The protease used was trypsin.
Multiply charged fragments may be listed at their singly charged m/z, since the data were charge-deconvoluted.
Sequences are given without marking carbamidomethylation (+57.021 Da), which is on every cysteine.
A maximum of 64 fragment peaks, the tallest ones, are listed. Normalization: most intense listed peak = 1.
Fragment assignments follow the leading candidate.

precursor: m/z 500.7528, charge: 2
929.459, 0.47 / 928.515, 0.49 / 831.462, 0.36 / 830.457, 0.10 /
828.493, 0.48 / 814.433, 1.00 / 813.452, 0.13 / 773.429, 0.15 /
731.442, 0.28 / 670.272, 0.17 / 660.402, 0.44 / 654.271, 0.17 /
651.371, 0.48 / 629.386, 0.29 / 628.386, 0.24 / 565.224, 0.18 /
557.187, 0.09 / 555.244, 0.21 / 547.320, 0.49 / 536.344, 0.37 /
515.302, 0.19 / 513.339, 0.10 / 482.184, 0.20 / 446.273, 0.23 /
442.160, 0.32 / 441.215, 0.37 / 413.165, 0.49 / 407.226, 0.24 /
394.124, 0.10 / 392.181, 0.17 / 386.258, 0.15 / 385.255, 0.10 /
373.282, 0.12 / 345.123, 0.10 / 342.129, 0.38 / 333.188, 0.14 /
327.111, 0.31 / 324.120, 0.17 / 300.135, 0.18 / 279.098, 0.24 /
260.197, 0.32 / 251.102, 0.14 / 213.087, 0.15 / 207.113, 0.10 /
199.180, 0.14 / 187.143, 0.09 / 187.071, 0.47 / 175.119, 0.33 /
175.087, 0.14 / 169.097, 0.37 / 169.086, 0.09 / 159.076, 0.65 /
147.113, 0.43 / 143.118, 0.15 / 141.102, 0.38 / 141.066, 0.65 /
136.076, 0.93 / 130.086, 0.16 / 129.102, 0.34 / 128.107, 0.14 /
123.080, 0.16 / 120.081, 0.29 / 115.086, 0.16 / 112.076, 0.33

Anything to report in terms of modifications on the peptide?
No, none.

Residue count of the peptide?
Its length is 8 residues.

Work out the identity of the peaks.
147.113,y1
260.197,y2
373.282,y3
536.344,y4
651.371,y5
814.433,y6
929.459,y7
187.071,b2
129.102,y1-H2O
130.086,y1-NH3
159.076,a2
392.181,int DYL
394.124,int DYD
442.160,int YDY
555.244,int YDYL
557.187,int DYDY
136.076,Y immonium

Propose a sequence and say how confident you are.
1) ADYDYLIK - very high, 99%